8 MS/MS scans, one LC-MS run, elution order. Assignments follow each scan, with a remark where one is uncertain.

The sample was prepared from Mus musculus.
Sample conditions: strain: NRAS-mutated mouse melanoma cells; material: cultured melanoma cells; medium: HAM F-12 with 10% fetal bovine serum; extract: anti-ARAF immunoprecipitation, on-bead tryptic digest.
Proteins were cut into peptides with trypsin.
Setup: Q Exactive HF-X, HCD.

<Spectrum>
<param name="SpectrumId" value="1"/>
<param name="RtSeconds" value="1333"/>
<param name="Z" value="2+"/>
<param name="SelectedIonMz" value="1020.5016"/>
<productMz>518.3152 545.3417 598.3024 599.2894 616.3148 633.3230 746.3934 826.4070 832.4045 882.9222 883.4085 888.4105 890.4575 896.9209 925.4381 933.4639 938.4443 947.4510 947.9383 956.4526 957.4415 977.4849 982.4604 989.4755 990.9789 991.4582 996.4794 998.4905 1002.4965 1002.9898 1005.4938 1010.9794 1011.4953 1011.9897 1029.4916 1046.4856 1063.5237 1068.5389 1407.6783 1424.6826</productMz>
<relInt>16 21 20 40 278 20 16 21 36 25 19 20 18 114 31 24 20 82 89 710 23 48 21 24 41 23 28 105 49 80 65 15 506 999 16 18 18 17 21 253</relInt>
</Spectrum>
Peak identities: 633.3230: y5 | 746.3934: y6 | 890.4575: y8 | 977.4849: y9 | 1424.6826: y14 | 616.3148: b5 | 1063.5237: b10 | 1407.6783: b14 | 832.4045: b16^2+ | 896.9209: b17^2+ | 947.4510: b18^2+ | 598.3024: b5-H2O | 599.2894: b5-NH3 | 1046.4856: b10-NH3 | 888.4105: b17-NH3^2+ | 938.4443: b18-H2O^2+ | 1011.4953: p-H2O^2+ | 1011.9897: p-NH3^2+
Assignment: RRSTDSSSSVSGSLQQETK
Confidence in the match: fairly high
Other possibilities: n/a
PTMs: none
Elemental formula: C79H138N28O35
Matched intensity: 63%
Bond coverage: 8 of 18
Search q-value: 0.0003
Species: Mus musculus

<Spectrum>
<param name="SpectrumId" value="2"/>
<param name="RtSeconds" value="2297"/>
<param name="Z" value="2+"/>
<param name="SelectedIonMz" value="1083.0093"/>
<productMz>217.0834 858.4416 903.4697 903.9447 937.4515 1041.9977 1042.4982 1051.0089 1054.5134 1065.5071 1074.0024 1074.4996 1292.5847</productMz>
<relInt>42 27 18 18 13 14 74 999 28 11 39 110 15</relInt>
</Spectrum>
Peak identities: 903.4697: y8 | 1292.5847: y11 | 903.9447: b14^2+ | 1051.0089: p-CH4SO^2+ | 1074.0024: p-H2O^2+ | 1074.4996: p-NH3^2+
Assignment: RKPM[+15.9949]SQEEMEFIQRGGPE
Confidence in the match: low
Other possibilities: RKPMSQEEM[+15.9949]EFIQRGGPE (very low)
The site of the modification is ambiguous.

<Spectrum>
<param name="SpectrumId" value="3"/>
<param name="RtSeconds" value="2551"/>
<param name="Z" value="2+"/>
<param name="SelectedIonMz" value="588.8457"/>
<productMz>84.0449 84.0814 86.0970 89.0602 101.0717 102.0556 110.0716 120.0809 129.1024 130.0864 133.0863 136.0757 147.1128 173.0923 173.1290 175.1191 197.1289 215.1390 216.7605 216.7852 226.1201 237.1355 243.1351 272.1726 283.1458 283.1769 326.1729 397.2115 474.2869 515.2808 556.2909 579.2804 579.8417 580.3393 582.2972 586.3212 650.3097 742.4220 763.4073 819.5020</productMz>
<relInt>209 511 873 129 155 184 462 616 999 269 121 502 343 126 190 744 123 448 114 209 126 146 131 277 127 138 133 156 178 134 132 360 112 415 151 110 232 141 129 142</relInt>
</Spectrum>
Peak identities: 175.1191: y1 | 819.5020: y7 | 742.4220: b7 | 579.8417: p-H2O^2+ | 580.3393: p-NH3^2+ | 86.0970: Imm-L/I | 120.0809: Imm-F
Assignment: NSRAVTIFIR
Confidence in the match: fairly high
Other possibilities: n/a
PTMs: none
Elemental formula: C52H89N17O14
Matched intensity: 28%
Bond coverage: 3 of 9
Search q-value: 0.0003
Species: Mus musculus

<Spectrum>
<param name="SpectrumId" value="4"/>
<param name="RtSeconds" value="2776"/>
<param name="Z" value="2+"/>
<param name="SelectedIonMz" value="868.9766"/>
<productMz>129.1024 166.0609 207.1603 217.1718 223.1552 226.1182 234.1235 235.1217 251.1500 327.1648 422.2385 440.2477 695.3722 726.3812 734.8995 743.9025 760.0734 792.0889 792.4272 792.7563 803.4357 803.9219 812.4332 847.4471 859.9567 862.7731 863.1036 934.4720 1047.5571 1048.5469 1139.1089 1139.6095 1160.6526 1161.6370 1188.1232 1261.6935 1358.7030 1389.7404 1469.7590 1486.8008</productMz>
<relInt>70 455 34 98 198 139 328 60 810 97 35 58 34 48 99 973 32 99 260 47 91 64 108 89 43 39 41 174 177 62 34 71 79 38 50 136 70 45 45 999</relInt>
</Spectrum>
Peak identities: 847.4471: y7 | 934.4720: y8 | 1047.5571: y9 | 1261.6935: y11 | 1389.7404: y12 | 695.3722: y12^2+ | 1486.8008: y13 | 743.9025: y13^2+ | 812.4332: y14^2+ | 251.1500: b2 | 129.1024: y1-H2O | 734.8995: y13-H2O^2+ | 803.9219: y14-NH3^2+ | 223.1552: a2 | 226.1182: PQ internal | 327.1648: PQT internal | 440.2477: PQTI internal
Assignment: IHPQTIISGWREATK
Confidence in the match: high
Other possibilities: n/a
PTMs: none
Elemental formula: C78H125N23O22
Matched intensity: 66%
Bond coverage: 7 of 14
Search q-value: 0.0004
Species: Mus musculus

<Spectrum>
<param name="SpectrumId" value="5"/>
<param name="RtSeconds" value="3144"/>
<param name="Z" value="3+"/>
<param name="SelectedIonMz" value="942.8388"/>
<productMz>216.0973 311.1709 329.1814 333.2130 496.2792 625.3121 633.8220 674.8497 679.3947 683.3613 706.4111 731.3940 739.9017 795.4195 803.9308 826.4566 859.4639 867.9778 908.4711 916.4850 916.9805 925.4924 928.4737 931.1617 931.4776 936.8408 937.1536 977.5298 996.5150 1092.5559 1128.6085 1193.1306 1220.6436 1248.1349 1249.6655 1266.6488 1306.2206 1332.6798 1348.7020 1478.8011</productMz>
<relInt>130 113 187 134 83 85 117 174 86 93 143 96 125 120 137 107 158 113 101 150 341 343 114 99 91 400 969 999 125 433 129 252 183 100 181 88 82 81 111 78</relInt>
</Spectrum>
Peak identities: 333.2130: y3 | 496.2792: y4 | 706.4111: y6 | 977.5298: y9 | 1092.5559: y10 | 1220.6436: y11 | 1348.7020: y12 | 674.8497: y12^2+ | 731.3940: y13^2+ | 1128.6085: y20^2+ | 1193.1306: y21^2+ | 1249.6655: y22^2+ | 1306.2206: y23^2+ | 216.0973: b2 | 329.1814: b3 | 1266.6488: b11 | 633.8220: b11^2+ | 683.3613: b12^2+ | 1478.8011: b13 | 739.9017: b13^2+ | 803.9308: b14^2+ | 867.9778: b15^2+ | 925.4924: b16^2+ | 311.1709: b3-H2O | 625.3121: b11-NH3^2+ | 795.4195: b14-NH3^2+ | 859.4639: b15-NH3^2+ | 916.4850: b16-H2O^2+ | 916.9805: b16-NH3^2+ | 936.8408: p-H2O^3+ | 937.1536: p-NH3^3+
Assignment: QSLIESSHRVEVLQKDPSSPLYSVK
Confidence in the match: high
Other possibilities: n/a
PTMs: none
Elemental formula: C124H204N34O41
Matched intensity: 88%
Bond coverage: 13 of 24
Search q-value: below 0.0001
Species: Mus musculus

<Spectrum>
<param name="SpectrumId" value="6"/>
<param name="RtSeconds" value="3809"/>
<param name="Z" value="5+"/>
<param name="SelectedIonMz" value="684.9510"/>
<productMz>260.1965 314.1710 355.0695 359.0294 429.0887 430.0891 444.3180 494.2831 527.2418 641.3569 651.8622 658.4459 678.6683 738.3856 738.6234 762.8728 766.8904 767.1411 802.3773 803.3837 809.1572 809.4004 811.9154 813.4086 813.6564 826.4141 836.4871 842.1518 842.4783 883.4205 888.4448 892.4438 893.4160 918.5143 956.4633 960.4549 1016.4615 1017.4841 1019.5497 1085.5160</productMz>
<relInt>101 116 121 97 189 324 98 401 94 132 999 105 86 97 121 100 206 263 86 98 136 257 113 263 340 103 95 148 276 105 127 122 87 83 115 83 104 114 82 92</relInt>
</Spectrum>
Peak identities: 260.1965: y2 | 444.3180: y4 | 658.4459: y6 | 892.4438: y16^2+ | 1085.5160: y19^2+ | 809.4004: b7-NH3
Assignment: GLWNAQRQLALEEQHEREGSGDEETLALLK
Confidence in the match: low
Other possibilities: n/a

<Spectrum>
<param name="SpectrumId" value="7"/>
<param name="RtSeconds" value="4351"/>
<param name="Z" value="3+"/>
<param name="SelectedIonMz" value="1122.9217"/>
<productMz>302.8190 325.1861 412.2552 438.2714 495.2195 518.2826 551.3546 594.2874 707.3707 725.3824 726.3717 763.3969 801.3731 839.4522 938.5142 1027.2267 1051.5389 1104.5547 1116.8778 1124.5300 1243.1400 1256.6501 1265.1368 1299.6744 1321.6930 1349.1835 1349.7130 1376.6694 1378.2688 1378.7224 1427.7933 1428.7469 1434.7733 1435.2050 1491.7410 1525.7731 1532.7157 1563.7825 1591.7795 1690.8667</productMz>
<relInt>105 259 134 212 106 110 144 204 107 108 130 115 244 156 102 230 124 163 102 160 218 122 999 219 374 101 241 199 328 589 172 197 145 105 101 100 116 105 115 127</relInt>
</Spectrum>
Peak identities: 518.2826: y4 | 1104.5547: y10 | 1591.7795: y14 | 1690.8667: y15 | 1321.6930: y23^2+ | 725.3824: b7 | 1256.6501: y22-NH3^2+ | 495.2195: b5-H2O | 594.2874: b6-H2O | 707.3707: b7-H2O | 325.1861: PQV internal | 438.2714: PQVL internal | 551.3546: PQVLL internal | 726.3717: PEEEKI internal
Assignment: ESAPQVLLPEEEKIIVEETKSNGQTVIEEK
Confidence in the match: low
Other possibilities: n/a

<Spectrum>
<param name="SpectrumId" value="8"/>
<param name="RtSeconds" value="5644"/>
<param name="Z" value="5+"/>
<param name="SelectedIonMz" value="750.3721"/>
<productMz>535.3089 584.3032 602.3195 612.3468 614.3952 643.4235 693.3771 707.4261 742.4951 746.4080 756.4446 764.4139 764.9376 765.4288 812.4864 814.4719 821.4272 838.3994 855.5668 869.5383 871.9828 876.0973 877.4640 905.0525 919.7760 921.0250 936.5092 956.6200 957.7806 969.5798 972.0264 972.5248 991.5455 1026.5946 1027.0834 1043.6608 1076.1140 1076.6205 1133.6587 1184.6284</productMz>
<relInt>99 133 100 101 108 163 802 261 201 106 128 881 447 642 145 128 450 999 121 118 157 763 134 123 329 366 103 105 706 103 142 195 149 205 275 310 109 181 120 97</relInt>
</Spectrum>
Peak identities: 535.3089: y5 | 693.3771: y7 | 764.4139: y8 | 991.5455: y10 | 612.3468: b6 | 1184.6284: b12 | 838.3994: b23^3+ | 876.0973: b24^3+ | 919.7760: b25^3+ | 957.7806: b26^3+ | 746.4080: y8-H2O | 707.4261: b7-H2O | 584.3032: b12-NH3^2+
Assignment: AAREALLSSAVDHGSDEARFWQDLMNIAGTTLSSK
Confidence in the match: fairly high
Other possibilities: n/a
PTMs: none
Elemental formula: C160H255N47O55S
Matched intensity: 50%
Bond coverage: 9 of 34
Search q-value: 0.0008
Species: Mus musculus